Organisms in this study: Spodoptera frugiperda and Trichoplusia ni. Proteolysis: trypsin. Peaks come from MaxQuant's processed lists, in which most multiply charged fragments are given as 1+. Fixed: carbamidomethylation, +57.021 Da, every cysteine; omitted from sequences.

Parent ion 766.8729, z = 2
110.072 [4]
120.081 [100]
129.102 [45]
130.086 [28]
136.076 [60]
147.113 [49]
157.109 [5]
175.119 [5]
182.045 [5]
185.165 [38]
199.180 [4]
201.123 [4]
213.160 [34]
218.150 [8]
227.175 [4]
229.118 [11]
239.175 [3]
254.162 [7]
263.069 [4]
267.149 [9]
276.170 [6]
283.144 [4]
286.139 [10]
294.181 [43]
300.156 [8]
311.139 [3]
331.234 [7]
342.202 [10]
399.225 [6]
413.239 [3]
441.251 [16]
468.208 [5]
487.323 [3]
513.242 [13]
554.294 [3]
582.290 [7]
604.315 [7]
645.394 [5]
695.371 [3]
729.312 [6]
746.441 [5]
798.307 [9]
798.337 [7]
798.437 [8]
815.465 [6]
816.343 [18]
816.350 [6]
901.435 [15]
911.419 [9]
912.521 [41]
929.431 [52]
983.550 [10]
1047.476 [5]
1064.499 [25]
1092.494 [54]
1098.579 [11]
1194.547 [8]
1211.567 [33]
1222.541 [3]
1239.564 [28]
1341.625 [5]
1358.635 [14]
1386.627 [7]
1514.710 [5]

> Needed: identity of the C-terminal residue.
K, lysine.

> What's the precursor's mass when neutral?
The expression (m/z − 1.00728) × 2 evaluates to 1531.731 Da.

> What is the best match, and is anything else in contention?
  RPGSDSESLYFFK (confident)

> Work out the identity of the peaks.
{"y1": 147.113, "y2": 294.181, "y3": 441.251, "y4": 604.315, "y10": 1222.541, "b2": 254.162, "b5": 513.242, "b7": 729.312, "b8": 816.350, "b9": 929.431, "b10": 1092.494, "b11": 1239.564, "b12": 1386.627, "y1-H2O": 129.102, "y1-NH3": 130.086, "y2-H2O": 276.170, "y12-H2O": 1358.635, "b8-H2O": 798.337, "b9-H2O": 911.419, "a9": 901.435, "a10": 1064.499, "a11": 1211.567, "int(SL)": 201.123, "int(YF-CO)": 283.144, "int(YF)": 311.139, "imm F": 120.081, "imm Y": 136.076}

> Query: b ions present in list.
b2, b5, b7, b8, b9, b10, b11 and b12.

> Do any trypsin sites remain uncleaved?
There are none.

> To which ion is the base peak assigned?
m/z 120.081, ion imm F, the immonium ion of phenylalanine.

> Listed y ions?
y1, y2, y3, y4 and y10.